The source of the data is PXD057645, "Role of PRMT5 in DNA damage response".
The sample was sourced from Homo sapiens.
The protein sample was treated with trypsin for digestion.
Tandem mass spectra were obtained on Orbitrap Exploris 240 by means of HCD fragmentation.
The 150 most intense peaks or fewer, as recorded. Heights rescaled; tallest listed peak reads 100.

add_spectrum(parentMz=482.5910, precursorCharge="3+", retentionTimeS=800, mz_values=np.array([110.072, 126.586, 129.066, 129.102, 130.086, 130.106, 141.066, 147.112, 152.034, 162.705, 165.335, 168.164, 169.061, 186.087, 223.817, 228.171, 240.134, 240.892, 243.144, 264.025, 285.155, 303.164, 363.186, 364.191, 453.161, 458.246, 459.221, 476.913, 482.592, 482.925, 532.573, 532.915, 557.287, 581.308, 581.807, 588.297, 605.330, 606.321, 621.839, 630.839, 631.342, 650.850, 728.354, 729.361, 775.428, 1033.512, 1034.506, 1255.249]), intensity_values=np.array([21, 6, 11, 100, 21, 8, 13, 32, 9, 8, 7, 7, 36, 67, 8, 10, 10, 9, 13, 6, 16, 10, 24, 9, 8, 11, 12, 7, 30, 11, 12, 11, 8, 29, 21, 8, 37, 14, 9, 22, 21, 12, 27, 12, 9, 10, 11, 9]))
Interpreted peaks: 147.112 is y1, 363.186 is y3, 303.164 is y5++, 775.428 is y7, 1033.512 is y9, 581.308 is y10++, 630.839 is y11++, 186.087 is b2, 285.155 is b3, 728.354 is b7, 129.102 is y1-H2O, 130.086 is y1-NH3, 588.297 is y5-NH3, 621.839 is y11-H2O++, 169.061 is b2-NH3, 476.913 is precursor-NH3+++, 482.592 is precursor+++, 228.171 is int VK, 243.144 is int NK, 459.221 is int NKSE, 130.106 is y1-H2O iso1, 364.191 is y3 iso1, 482.925 is precursor+++ iso1, 581.807 is y10++ iso1, 631.342 is y11++ iso1, 729.361 is b7 iso1
Ranked matches:
- GQVKEEGINKSEK (0.99)
Elemental formula: C60H104N18O23
Calculated monoisotopic mass: 1444.7522 Da
Explained intensity: 70%
Backbone bonds with an ion: 8 of 12
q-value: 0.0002
Protein: Poly [ADP-ribose] polymerase 1 (PARP1, P09874)
Position in protein: 509-521
Taxon: Homo sapiens
Neutral mass: 1444.751 Da
Stretches of unproven order: G1-Q2, N9-K10, S11-E12